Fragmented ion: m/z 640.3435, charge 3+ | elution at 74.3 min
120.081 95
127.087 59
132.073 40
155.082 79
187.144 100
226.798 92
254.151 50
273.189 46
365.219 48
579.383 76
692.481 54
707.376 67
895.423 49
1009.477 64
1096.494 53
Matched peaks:
y3 365.219
y6 707.376
y8 895.423
y10 1009.477
y11 1096.494
b2 155.082
b3 254.151
b6 579.383
b7 692.481
a2 127.087
imm(F) 120.081
Likeliest peptide: GPVILVIMSGGGMDVQFAK
Confidence: almost certain, 99%
Not ruled out: none
Modifications: none
Chemical formula: C86H143N21O24S2
Calculated monoisotopic mass: 1918.0056 Da
Explained intensity: 71%
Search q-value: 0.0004
Measured neutral mass: 1918.009 Da

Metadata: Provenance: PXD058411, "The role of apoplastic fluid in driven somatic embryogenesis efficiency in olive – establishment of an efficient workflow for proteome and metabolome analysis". Taxonomy: Olea europaea subsp. europaea. Sample conditions: strain: cultivar Galega vulgar, embryogenic line; material: conditioned culture medium (secretome). The protease used was trypsin. Data acquired on Orbitrap Exploris 240.